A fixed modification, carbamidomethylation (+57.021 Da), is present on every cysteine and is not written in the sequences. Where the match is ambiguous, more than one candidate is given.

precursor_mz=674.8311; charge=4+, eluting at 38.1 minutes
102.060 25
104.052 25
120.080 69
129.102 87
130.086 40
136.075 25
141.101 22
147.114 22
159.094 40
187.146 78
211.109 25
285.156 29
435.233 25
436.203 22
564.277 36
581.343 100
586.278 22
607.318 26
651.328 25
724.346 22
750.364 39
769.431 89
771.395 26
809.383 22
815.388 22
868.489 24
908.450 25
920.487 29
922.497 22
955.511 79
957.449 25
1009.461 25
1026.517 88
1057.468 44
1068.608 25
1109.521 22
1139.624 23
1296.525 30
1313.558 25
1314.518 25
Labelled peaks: 147.114 -> y1+; 581.343 -> y5+; 769.431 -> y7+; 868.489 -> y8+; 955.511 -> y9+; 1068.608 -> y10+; 1139.624 -> y11+; 1313.558 -> b13+; 129.102 -> y1-H2O+; 130.086 -> y1-NH3+; 1296.525 -> b13-NH3+; 435.233 -> internal-PSHL; 104.052 -> imm M; 120.080 -> imm F
Interpretation: EGANEGFHEAVGDLMALSVSTPSHLK
Confidence in the match: 0.90
Lower-ranked matches: none close
Chemical formula: C116H182N32O40S
Calculated monoisotopic mass: 2695.2912 Da
Error: +1.5 ppm
Matched intensity: 45%
Cleavages seen: 8 of 25
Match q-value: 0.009
Source protein: Angiotensin-converting enzyme (A0A1Z5L0U6)
Location: 403-428
Species: Ornithodoros moubata
Precursor neutral mass: 2695.295 Da
Order taken from the database: E1-D13, L14-M15, S20-T21, P22-L25

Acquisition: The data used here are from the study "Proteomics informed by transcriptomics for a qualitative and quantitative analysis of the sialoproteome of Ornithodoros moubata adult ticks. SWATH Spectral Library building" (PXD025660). The analysed material came from Ornithodoros moubata. Recorded for this sample: material: saliva; time: adult, newly moulted, 4 months old; treatment: pilocarpine-stimulated salivation. The protein sample was treated with trypsin for digestion. The mass spectrometer was TripleTOF 6600.